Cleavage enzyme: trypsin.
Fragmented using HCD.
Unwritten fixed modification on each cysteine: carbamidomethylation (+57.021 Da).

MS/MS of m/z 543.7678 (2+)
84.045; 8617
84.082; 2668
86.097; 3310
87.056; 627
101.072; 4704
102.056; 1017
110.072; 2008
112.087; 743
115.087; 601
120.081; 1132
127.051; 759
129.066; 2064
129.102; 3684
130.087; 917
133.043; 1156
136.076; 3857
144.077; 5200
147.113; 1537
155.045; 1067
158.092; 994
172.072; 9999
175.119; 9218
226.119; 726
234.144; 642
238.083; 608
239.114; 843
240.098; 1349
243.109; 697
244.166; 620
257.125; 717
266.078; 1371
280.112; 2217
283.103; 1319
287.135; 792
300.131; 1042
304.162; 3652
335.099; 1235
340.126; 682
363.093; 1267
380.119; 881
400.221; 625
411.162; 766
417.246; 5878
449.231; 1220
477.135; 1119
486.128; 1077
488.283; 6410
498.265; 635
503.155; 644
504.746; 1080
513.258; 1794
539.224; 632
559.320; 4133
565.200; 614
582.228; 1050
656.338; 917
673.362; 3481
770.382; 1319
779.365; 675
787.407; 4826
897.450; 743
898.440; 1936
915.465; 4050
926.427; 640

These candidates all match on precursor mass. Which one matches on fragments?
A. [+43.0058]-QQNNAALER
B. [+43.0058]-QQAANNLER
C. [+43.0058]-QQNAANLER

A, [+43.0058]-QQNNAALER. The b and y ion matches total 10 for A, 7 for B and 8 for C.

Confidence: 99%
Ion assignments: 172.072 = b1, 175.119 = y1, 84.045 = E-H2O immonium, 488.283 = y4, 417.246 = y3, 144.077 = a1, 787.407 = y7, 101.072 = Q immonium, 559.320 = y5, 915.465 = y8, 304.162 = y2, 673.362 = y6, 86.097 = L/I immonium, 898.440 = y8-NH3, 283.103 = b2-NH3, 770.382 = y7-NH3, 449.231 = y8-H2O 2+, 582.228 = b5-NH3, 300.131 = b2, 102.056 = E immonium, 158.092 = y1-NH3, 656.338 = y6-NH3, 287.135 = y2-NH3, 112.087 = R-NH3 immonium, 897.450 = y8-H2O, 257.125 = internal NAA, 243.109 = internal QN, 87.056 = N immonium, 400.221 = y3-NH3